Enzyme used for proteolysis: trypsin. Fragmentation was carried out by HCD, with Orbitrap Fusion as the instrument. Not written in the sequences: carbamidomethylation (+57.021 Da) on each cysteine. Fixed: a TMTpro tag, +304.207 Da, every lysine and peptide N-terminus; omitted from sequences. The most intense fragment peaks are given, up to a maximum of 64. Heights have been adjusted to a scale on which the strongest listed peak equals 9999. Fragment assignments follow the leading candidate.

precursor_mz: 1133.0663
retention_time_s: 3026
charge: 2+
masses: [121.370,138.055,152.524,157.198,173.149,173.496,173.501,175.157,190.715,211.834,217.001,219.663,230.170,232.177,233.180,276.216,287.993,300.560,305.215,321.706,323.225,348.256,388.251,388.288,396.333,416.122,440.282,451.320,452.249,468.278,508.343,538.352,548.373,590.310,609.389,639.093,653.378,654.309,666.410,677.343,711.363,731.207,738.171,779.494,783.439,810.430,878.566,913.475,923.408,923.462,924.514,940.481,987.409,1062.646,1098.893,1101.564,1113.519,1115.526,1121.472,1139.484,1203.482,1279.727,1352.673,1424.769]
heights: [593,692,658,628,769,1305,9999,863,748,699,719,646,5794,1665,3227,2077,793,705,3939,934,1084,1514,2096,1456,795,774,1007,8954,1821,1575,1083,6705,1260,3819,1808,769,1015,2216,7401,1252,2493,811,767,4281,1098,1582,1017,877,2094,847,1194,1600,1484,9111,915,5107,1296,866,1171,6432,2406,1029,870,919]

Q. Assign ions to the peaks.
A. [(451.320, "y1"), (538.352, "y2"), (609.389, "y3"), (666.410, "y4"), (779.494, "y5"), (878.566, "y6"), (1062.646, "y8"), (452.249, "b1"), (654.309, "b3"), (987.409, "b6"), (1203.482, "b8"), (590.310, "b3-CH4SO"), (677.343, "b4-CH4SO"), (923.408, "b6-CH4SO"), (1139.484, "b8-CH4SO"), (305.215, "whole tag")]

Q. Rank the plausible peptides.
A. M(ox)SDSMDTDPSVLGASK (confident)

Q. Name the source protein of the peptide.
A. Ras-related protein Rab-3B (Rab3b, Q63941), residues 187 to 202.

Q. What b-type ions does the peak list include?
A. b1, b3, b6 and b8.

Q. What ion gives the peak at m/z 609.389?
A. At m/z 609.389: y3, corresponding to the last 3 residues (ASK), charge 1+.